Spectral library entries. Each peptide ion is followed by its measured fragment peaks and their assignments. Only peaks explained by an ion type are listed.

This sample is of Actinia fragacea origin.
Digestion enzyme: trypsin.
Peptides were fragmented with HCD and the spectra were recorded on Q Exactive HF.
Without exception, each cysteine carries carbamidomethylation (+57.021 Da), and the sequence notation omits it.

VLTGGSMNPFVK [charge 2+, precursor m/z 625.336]
> [120.0813] 42 "immonium F"
> [129.1027] 104 "y1-H2O"
> [130.0867] 61 "y1-NH3"
> [131.0820] 56 "internal TG-CO"
> [147.1132] 138 "y1"
> [159.0768] 116 "internal TG"
> [185.1653] 999 "a2"
> [187.1445] 57 "internal LT-CO"
> [197.1290] 60 "internal LT-H2O"
> [213.1601] 447 "b2"
> [215.1396] 101 "internal LT"
> [216.0985] 40 "internal TGG"
> [245.1286] 50 "internal PF"
> [246.1819] 82 "y2"
> [314.2082] 75 "b3"
> [344.1980] 55 "internal PFV"
> [490.3029] 437 "y4"
> [510.2536] 43 "y10-H2O^2"
> [566.7949] 74 "y11-H2O^2"
> [604.3447] 113 "y5"
> [616.3323] 58 "prec-H2O^2"
> [735.3857] 83 "y6"
> [742.3563] 47 "b8-H2O"
> [822.4178] 84 "y7"
> [879.4387] 200 "y8"
> [936.4602] 442 "y9"
> [1037.5084] 689 "y10"
> [1150.5881] 37 "y11"
How sure: 99%

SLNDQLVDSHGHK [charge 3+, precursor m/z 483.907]
> [101.0710] 100 "immonium Q"
> [110.0713] 361 "immonium H"
> [129.1021] 468 "y1-H2O"
> [130.0860] 64 "y1-NH3"
> [147.1125] 130 "y1"
> [173.1281] 999 "a2"
> [201.1230] 167 "b2"
> [230.0768] 50 "internal ND"
> [244.0922] 77 "internal DQ"
> [266.1608] 42 "y2-H2O"
> [340.6578] 49 "y6^2"
> [341.1925] 53 "y3"
> [358.1349] 165 "internal NDQ"
> [471.2179] 71 "internal LNDQ"
> [478.2484] 35 "y4"
> [502.2540] 36 "y9-NH3^2"
> [565.2832] 48 "y5"
> [568.2721] 70 "y10^2"
> [616.2909] 38 "y11-H2O^2"
> [625.2982] 67 "y11^2"
> [662.2968] 59 "y6-H2O"
> [680.3115] 188 "y6"
> [761.3633] 40 "y7-H2O"
> [779.3763] 231 "y7"
> [892.4641] 114 "y8"
> [1003.4875] 39 "y9-NH3"
How sure: 99%

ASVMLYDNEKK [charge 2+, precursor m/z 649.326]
> [104.0534] 183 "immonium M"
> [129.1026] 999 "y1-H2O"
> [130.0866] 396 "y1-NH3"
> [131.0820] 174 "a2"
> [136.0760] 411 "immonium Y"
> [147.1131] 658 "y1"
> [159.0768] 260 "b2"
> [240.1346] 894 "b3-H2O"
> [258.1452] 610 "b3"
> [275.2079] 176 "y2"
> [372.1888] 462 "internal NEK"
> [389.1855] 249 "b4"
> [518.2940] 237 "y4"
> [633.3217] 264 "y5"
> [640.8104] 378 "prec-NH3^2"
> [796.3833] 862 "y6"
> [909.4681] 832 "y7"
> [1040.5089] 790 "y8"
How sure: 99%